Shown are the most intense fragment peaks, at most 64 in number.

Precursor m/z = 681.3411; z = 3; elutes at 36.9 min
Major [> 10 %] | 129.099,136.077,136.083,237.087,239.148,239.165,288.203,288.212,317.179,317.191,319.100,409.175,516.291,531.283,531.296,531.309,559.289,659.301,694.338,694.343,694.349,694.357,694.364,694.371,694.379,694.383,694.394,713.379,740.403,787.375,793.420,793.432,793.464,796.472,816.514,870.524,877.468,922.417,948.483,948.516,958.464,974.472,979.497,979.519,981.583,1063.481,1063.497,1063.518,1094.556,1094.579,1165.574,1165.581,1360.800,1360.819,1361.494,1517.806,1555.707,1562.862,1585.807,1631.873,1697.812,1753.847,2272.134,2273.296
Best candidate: FDKTQSAVADWVYNELR
Confidence: fairly confident, 90%
Calculated monoisotopic mass: 2040.9905 Da; Error: +5.4 ppm; Explained intensity: 19%; Cleavages seen: 7 of 16; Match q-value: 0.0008; Protein: Toll-like receptor 9 (TLR9, Q9NR96); Order not fixed by the main ion series: F1-V8, N14-E15, L16-R17
Peaks accounted for: [(136.077, "immonium Y"), (288.203, "y_2"), (531.283, "y_4"), (694.349, "y_5"), (793.420, "y_6"), (877.468, "b_8"), (948.483, "b_9"), (979.497, "y_7"), (1063.497, "b_10"), (1094.556, "y_8"), (1165.574, "y_9")]

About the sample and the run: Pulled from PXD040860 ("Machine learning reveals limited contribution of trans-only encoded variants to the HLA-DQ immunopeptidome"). Biological source: Homo sapiens. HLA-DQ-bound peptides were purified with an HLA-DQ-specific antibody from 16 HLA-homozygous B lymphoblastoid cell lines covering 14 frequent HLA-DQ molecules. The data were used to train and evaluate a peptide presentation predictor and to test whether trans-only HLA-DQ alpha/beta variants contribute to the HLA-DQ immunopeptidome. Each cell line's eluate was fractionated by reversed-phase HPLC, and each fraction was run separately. Sample conditions: run type: fraction series; strain: IHW09063; material: HLA-homozygous B lymphoblastoid cells; medium: RPMI with 15% fetal bovine serum and sodium pyruvate; extract: HLA-DQ-bound peptides (SPVL3 antibody affinity eluate); fraction: RP-HPLC fraction 25. Was there a digestion step? No, the peptides were measured without protease treatment. Spectra from TripleTOF 5600.